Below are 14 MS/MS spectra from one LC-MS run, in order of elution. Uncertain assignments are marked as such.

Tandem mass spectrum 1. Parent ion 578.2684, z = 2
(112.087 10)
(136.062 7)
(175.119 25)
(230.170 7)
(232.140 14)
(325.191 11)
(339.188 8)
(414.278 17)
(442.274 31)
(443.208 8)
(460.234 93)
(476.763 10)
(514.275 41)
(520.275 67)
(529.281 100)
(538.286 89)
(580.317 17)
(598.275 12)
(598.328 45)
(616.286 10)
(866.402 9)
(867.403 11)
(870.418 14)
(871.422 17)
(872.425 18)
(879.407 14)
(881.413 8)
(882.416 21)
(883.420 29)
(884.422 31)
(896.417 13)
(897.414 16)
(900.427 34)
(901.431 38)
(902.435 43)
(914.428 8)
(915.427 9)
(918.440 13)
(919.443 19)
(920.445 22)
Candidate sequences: {"(tmtpro)-HSS(ph)PMGR": 0.95}
Explained intensity: 35% | Organism: Homo sapiens | Neutral mass: 1154.522 Da | Order not fixed by the main ion series: S2-S3, P4-M5
Ions assigned: 112.087 = immonium R-NH3 | 175.119 = y1 | 232.140 = y2 | 414.278 = a1 | 442.274 = b1 | 443.208 = y4-NH3 | 460.234 = y4 | 529.281 = precursor-H3PO4(2+) | 598.328 = b3-H3PO4 | 616.286 = y6-H3PO4

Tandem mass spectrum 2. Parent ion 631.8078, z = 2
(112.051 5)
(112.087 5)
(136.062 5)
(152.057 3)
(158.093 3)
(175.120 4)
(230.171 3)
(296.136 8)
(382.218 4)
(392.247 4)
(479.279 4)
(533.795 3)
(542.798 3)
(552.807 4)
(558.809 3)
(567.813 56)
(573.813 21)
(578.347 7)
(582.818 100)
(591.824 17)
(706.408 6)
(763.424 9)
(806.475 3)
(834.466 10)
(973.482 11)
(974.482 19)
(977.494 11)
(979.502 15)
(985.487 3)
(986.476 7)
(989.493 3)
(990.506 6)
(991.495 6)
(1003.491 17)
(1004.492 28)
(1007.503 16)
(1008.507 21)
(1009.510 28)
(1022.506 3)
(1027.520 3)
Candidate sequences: {"(tmtpro)-SSVQGASS(ph)R": 0.65, "(tmtpro)-SSVQGAS(ph)SR": 0.35}
Organism: Homo sapiens | Neutral mass: 1261.601 Da
Ions assigned for the leading candidate: 112.087 = immonium R-NH3 | 158.093 = y1-NH3 | 175.120 = y1 | 392.247 = b1 | 479.279 = b2 | 578.347 = b3 | 582.818 = precursor-H3PO4(2+) | 706.408 = b4 | 763.424 = b5 | 806.475 = a6 | 834.466 = b6

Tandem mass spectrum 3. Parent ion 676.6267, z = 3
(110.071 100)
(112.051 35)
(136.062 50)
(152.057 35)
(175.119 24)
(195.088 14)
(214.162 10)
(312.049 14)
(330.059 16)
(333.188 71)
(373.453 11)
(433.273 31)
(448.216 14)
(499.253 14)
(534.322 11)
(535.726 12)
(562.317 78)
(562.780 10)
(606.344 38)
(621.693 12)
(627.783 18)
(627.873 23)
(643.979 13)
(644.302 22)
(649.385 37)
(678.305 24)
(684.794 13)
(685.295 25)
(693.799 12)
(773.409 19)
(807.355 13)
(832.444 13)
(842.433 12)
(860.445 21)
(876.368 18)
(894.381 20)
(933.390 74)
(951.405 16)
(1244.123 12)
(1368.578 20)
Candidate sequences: {"(tmtpro)-QEPGGSHGS(ph)ETEDTGR": 0.98}
Explained intensity: 58% | Organism: Homo sapiens | Neutral mass: 2026.858 Da | Order not fixed by the main ion series: P3-G5, G8-S9, T11-E12, T14-G15
Ions assigned: 110.071 = immonium H | 175.119 = y1 | 195.088 = int(HG) | 333.188 = y3 | 433.273 = b1 | 448.216 = y4 | 499.253 = b7(2+) | 534.322 = a2 | 535.726 = y10-H3PO4(2+) | 562.317 = b2 | 678.305 = y6 | 684.794 = y14-H3PO4(2+) | 773.409 = b5 | 807.355 = y7 | 832.444 = a6 | 842.433 = b6-H2O | 860.445 = b6 | 876.368 = y8-H3PO4 | 933.390 = y9-H3PO4 | 1368.578 = y14-H3PO4

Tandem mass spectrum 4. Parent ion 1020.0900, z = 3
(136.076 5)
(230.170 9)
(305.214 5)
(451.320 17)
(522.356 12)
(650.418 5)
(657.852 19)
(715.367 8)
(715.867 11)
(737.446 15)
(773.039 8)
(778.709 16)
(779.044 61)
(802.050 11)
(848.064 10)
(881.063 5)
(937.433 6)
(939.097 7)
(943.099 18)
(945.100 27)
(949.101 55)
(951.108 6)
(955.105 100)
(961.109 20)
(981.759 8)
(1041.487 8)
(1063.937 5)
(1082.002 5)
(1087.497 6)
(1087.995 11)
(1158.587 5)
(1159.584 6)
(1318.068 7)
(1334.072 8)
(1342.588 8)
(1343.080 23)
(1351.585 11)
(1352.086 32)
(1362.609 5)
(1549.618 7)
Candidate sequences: {"(ac)-SS(ph)SSSS(ph)PRETYEEDREYESQAK(tmtpro)": 0.10, "(ac)-SSSSS(ph)S(ph)PRETYEEDREYESQAK(tmtpro)": 0.10, "(ac)-S(ph)SSSSS(ph)PRETYEEDREYESQAK(tmtpro)": 0.05, "(ac)-SSSS(ph)SS(ph)PRETYEEDREYESQAK(tmtpro)": 0.05}
Neutral mass: 3057.248 Da
Ions assigned for the leading candidate: 136.076 = immonium Y | 305.214 = whole tag | 451.320 = y1 | 522.356 = y2 | 650.418 = y3 | 657.852 = y8(2+) | 715.367 = y9(2+) | 715.867 = y9(2+)+i | 737.446 = y4 | 1158.587 = y7 | 1159.584 = y7+i

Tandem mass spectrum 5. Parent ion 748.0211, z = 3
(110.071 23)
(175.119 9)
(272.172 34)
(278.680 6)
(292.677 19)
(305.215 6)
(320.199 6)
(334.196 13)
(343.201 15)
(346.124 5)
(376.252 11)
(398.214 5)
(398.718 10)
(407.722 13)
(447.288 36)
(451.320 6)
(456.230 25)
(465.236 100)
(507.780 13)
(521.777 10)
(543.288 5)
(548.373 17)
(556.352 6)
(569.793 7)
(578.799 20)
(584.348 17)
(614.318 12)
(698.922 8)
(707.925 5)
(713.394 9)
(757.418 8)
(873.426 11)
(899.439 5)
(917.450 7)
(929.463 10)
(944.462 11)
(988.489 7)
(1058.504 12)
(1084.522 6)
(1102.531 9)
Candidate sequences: {"(tmtpro)-AAHTEDINAC(cam)TLTTS(ph)PR": 0.75, "(tmtpro)-AAHTEDINAC(cam)TLT(ph)TSPR": 0.10, "(tmtpro)-AAHTEDINAC(cam)TLTT(ph)SPR": 0.10}
Organism: Homo sapiens | Neutral mass: 2241.041 Da
Ions assigned for the leading candidate: 110.071 = immonium H | 175.119 = y1 | 272.172 = y2 | 292.677 = b3(2+) | 305.215 = whole tag | 334.196 = b4-H2O(2+) | 343.201 = b4(2+) | 346.124 = int(TED) | 376.252 = b1 | 398.718 = b5-H2O(2+) | 407.722 = b5(2+) | 447.288 = b2 | 456.230 = b6-H2O(2+) | 465.236 = b6(2+) | 521.777 = b7(2+) | 543.288 = y5-H3PO4 | 556.352 = a3 | 569.793 = b8-H2O(2+) | 578.799 = b8(2+) | 584.348 = b3 | 614.318 = b9(2+) | 757.418 = y7-H3PO4 | 917.450 = y8-H3PO4 | 929.463 = b6 | 988.489 = y9-H3PO4 | 1102.531 = y10-H3PO4

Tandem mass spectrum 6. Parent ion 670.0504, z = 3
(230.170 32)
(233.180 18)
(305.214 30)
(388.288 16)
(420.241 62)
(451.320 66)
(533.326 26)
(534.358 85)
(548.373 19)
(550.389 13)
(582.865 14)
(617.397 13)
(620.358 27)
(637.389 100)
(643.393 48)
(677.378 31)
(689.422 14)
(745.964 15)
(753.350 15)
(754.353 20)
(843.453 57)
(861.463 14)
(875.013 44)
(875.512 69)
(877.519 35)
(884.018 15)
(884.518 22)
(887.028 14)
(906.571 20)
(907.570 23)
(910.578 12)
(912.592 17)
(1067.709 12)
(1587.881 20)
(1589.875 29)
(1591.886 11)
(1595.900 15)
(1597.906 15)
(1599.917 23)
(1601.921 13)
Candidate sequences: {"(tmtpro)-DISGPS(ph)PSK(tmtpro)K(tmtpro)": 0.99}
Explained intensity: 47% | Organism: Homo sapiens | Neutral mass: 2007.129 Da | Order not fixed by the main ion series: P5-S6, P7-K9
Ions assigned: 305.214 = whole tag | 420.241 = b1 | 451.320 = y1 | 533.326 = b2 | 534.358 = y4(2+) | 617.397 = y6-H3PO4(2+) | 620.358 = b3 | 637.389 = precursor-H3PO4(3+) | 677.378 = b4 | 689.422 = y8-H3PO4(2+) | 745.964 = y9-H3PO4(2+) | 843.453 = b6-H3PO4 | 1067.709 = y4

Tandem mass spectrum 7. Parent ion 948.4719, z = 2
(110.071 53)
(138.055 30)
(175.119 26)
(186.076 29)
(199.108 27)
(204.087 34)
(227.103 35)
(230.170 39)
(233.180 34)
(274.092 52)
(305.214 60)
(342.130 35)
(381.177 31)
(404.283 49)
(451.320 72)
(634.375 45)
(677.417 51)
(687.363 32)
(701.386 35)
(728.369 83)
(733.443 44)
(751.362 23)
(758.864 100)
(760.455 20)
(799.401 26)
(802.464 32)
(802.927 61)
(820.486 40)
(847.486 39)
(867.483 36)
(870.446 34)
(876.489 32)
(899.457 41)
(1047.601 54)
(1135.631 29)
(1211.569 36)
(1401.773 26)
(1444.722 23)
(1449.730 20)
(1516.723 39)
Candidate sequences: {"(tmtpro)-SEM(ox)T(ph)PEELQK(tmtpro)": 0.45, "(tmtpro)-S(ph)EM(ox)TPEELQK(tmtpro)": 0.15}
Neutral mass: 1894.929 Da
Ions assigned for the leading candidate: 305.214 = whole tag | 451.320 = y1 | 751.362 = b4-H3PO4 | 1047.601 = y6 | 1211.569 = y7-NH3

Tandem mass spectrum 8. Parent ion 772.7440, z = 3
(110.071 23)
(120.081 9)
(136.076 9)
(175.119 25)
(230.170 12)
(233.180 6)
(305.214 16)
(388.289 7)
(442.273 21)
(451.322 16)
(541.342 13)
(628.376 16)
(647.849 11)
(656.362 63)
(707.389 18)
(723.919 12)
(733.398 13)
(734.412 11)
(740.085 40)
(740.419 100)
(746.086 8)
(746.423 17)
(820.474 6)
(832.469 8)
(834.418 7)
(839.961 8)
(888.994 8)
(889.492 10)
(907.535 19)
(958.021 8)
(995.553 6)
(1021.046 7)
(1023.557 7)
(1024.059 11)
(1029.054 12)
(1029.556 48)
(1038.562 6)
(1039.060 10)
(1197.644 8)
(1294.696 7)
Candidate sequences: {"(tmtpro)-HVSPVT(ph)PPREVPIYANR": 0.85}
Explained intensity: 62% | Organism: Homo sapiens | Neutral mass: 2315.210 Da | Order not fixed by the main ion series: P4-T6, P7-E10, P12-N16
Ions assigned: 110.071 = immonium H | 136.076 = immonium Y | 175.119 = y1 | 305.214 = whole tag | 442.273 = b1 | 541.342 = b2 | 628.376 = b3 | 647.849 = y11-NH3(2+) | 656.362 = y11(2+) | 733.398 = y6 | 740.085 = precursor-H3PO4(3+) | 740.419 = precursor-H3PO4(3+)+i | 832.469 = y7 | 888.994 = y16-H3PO4(2+) | 889.492 = y16-H3PO4(2+)+i | 907.535 = b6-H3PO4 | 1197.644 = y10-NH3 | 1294.696 = y11-NH3

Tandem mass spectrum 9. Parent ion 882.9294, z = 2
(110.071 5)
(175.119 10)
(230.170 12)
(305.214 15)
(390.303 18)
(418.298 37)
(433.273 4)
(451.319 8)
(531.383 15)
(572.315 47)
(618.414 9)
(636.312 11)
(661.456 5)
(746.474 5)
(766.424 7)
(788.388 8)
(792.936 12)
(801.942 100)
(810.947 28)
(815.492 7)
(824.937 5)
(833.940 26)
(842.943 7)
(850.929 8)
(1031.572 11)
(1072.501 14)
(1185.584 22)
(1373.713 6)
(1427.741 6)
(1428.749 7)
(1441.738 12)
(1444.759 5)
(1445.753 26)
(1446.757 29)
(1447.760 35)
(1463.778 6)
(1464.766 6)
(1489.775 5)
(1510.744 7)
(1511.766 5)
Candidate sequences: {"(tmtpro)-ILSQS(ph)TDSLNM(ox)R": 0.80, "(tmtpro)-ILSQST(ph)DSLNM(ox)R": 0.20}
Organism: Homo sapiens | Neutral mass: 1763.844 Da
Ions assigned for the leading candidate: 175.119 = y1 | 305.214 = whole tag | 390.303 = a1 | 418.298 = b1 | 531.383 = b2 | 572.315 = y5-CH4SO | 618.414 = b3 | 636.312 = y5 | 746.474 = b4 | 788.388 = y7-CH4SO | 815.492 = b5-H3PO4 | 833.940 = precursor-H3PO4(2+) | 850.929 = precursor-CH4SO(2+) | 1031.572 = b7-H3PO4

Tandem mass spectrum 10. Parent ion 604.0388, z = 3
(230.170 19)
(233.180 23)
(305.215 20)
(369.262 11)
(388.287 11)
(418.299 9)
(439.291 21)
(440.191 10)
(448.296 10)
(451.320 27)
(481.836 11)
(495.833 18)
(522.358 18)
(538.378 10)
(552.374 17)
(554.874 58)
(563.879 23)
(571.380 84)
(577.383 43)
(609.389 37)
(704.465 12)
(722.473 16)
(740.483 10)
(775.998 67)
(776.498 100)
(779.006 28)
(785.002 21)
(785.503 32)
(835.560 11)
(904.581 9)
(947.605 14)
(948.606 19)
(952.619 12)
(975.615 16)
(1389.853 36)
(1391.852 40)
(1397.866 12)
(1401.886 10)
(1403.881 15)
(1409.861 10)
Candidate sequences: {"(tmtpro)-K(tmtpro)AS(ph)LLSAK(tmtpro)": 0.99}
Explained intensity: 33% | Organism: Homo sapiens | Neutral mass: 1809.095 Da | Order not fixed by the main ion series: A2-S3
Ions assigned: 305.215 = whole tag | 369.262 = b1(2+) | 439.291 = b3-H3PO4(2+) | 451.320 = y1 | 495.833 = b4-H3PO4(2+) | 522.358 = y2 | 552.374 = b5-H3PO4(2+) | 571.380 = precursor-H3PO4(3+) | 609.389 = y3 | 704.465 = y4-H2O | 722.473 = y4 | 835.560 = y5 | 904.581 = y6-H3PO4 | 975.615 = y7-H3PO4

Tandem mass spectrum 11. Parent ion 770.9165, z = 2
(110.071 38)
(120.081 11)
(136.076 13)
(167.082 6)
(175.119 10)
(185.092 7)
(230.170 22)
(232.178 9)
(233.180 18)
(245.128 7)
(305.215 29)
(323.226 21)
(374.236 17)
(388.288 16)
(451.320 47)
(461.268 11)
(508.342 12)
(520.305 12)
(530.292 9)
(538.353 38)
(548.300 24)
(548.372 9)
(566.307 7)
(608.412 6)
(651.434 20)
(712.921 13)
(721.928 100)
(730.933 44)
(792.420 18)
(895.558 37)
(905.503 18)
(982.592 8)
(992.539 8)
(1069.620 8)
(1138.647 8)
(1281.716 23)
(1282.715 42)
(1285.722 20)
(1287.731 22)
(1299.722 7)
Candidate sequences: {"(tmtpro)-S(ph)SSPFLSK(tmtpro)": 0.98}
Explained intensity: 50% | Organism: Homo sapiens | Neutral mass: 1539.818 Da | Order not fixed by the main ion series: P4-F5
Ions assigned: 120.081 = immonium F | 167.082 = int(SP-H2O) | 185.092 = int(SP) | 245.128 = int(PF) | 305.215 = whole tag | 451.320 = y1 | 461.268 = b2-H3PO4 | 538.353 = y2 | 548.300 = b3-H3PO4 | 651.434 = y3 | 721.928 = precursor-H3PO4(2+) | 792.420 = b5-H3PO4 | 895.558 = y5 | 905.503 = b6-H3PO4 | 982.592 = y6 | 992.539 = b7-H3PO4 | 1069.620 = y7

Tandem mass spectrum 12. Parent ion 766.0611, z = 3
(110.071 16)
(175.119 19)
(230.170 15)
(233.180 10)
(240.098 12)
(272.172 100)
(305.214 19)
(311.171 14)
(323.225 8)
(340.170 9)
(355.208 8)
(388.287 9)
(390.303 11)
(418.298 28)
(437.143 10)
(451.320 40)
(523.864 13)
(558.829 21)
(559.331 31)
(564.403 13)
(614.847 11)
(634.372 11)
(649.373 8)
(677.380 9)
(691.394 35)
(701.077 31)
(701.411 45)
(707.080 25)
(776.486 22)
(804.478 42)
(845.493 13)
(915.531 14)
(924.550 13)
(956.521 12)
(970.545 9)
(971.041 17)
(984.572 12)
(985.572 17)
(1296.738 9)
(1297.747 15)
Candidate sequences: {"(tmtpro)-ISEGLPT(ph)PTK(tmtpro)MT(ph)PR": 0.95}
Explained intensity: 42% | Organism: Homo sapiens | Neutral mass: 2295.161 Da | Order not fixed by the main ion series: S2-E3, P6-T12
Ions assigned: 175.119 = y1 | 272.172 = y2 | 305.214 = whole tag | 355.208 = y3-H3PO4 | 390.303 = a1 | 418.298 = b1 | 558.829 = y7-H3PO4(2+) | 634.372 = b3 | 691.394 = b4 | 776.486 = a5 | 804.478 = b5 | 984.572 = b7-H3PO4

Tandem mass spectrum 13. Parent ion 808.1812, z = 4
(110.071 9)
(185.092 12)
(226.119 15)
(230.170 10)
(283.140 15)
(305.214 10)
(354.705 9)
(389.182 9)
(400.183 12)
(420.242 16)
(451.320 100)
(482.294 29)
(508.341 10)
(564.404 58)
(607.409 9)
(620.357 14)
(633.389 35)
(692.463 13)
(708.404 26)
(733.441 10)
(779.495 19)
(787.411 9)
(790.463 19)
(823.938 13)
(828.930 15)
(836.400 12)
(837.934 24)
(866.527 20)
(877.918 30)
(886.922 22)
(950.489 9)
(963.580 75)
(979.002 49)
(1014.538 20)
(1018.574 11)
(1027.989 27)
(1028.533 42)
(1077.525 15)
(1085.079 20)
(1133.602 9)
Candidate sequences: {"(tmtpro)-DLSLGLDDS(ph)RTNTPQGVLPSSQLK(tmtpro)": 0.70, "(tmtpro)-DLSLGLDDSRT(ph)NTPQGVLPSSQLK(tmtpro)": 0.25}
Organism: Homo sapiens | Neutral mass: 3228.696 Da
Ions assigned for the leading candidate: 185.092 = int(PS) | 226.119 = int(PQ) | 283.140 = int(PQG) | 305.214 = whole tag | 400.183 = int(PSSQ) | 420.242 = b1 | 451.320 = y1 | 482.294 = y6(2+) | 564.404 = y2 | 620.357 = b3 | 692.463 = y3 | 733.441 = b4 | 779.495 = y4 | 787.411 = b12-H3PO4(2+) | 790.463 = b5 | 836.400 = b12(2+) | 837.934 = b13-H3PO4(2+) | 866.527 = y5 | 877.918 = b13-H2O(2+) | 886.922 = b13(2+) | 950.489 = b15-H3PO4(2+) | 963.580 = y6 | 979.002 = b16-H3PO4(2+) | 1018.574 = b7 | 1027.989 = b16(2+) | 1028.533 = b17-H3PO4(2+) | 1077.525 = b17(2+) | 1085.079 = b18-H3PO4(2+) | 1133.602 = b8

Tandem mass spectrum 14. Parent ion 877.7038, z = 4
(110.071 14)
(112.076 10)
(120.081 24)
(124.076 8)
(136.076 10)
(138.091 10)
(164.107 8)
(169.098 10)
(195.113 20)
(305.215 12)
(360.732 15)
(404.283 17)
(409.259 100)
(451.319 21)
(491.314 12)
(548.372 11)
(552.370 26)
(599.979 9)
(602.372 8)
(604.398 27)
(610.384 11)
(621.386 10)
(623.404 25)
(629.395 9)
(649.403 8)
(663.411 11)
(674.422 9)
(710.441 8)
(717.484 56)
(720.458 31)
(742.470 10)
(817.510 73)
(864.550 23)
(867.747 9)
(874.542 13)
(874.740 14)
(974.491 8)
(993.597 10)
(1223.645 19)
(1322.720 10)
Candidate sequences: {"(tmtpro)-VSLLFEDDVDSGGSLFGS(ph)PPTSVPPATK(tmtpro)": 0.45, "(tmtpro)-VSLLFEDDVDS(ph)GGSLFGSPPTSVPPATK(tmtpro)": 0.15, "(tmtpro)-VSLLFEDDVDSGGS(ph)LFGSPPTSVPPATK(tmtpro)": 0.10, "(tmtpro)-VSLLFEDDVDSGGSLFGSPPTS(ph)VPPATK(tmtpro)": 0.10}
Neutral mass: 3506.786 Da
Ions assigned for the leading candidate: 120.081 = immonium F | 169.098 = int(PA) | 195.113 = int(PP) | 305.215 = whole tag | 360.732 = y4(2+) | 404.283 = b1 | 409.259 = y5(2+) | 451.319 = y1 | 491.314 = b2 | 552.370 = y2 | 604.398 = b3 | 623.404 = y3 | 717.484 = b4 | 720.458 = y4 | 817.510 = y5 | 864.550 = b5 | 993.597 = b6 | 1223.645 = b8 | 1322.720 = b9

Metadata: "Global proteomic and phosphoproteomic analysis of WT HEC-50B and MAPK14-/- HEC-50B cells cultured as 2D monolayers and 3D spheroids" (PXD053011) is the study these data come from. Sampled organism(s): Homo sapiens. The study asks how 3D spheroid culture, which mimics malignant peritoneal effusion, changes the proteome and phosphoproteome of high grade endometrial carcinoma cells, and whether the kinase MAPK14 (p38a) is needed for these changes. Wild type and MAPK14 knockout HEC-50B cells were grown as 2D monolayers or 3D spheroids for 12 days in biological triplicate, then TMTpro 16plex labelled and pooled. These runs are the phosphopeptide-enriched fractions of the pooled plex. Proteins were proteolysed with trypsin. Fragmentation was carried out by HCD, with Orbitrap Exploris 480 as the instrument.